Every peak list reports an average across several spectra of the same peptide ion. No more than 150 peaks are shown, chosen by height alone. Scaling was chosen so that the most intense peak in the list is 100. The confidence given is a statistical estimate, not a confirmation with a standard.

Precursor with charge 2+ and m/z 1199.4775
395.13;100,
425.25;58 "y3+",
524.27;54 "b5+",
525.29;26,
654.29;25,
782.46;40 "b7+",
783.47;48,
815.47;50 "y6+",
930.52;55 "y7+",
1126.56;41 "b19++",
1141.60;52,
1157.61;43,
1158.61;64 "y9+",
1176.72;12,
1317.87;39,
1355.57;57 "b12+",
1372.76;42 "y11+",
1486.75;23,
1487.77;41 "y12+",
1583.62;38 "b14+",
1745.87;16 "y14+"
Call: VHGDDEEEDVDDLDNEFN(deam)YK
Certainty: tentative
Close rivals: VHGDDEEEDVDDLDN(deam)EFNYK - tentative
Positional isomers that this scan does not fully resolve.

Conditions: Organism of origin: Zea mays. Tandem mass spectra were obtained by HCD. Fragment masses are of low resolution, good to about 0.5 m/z.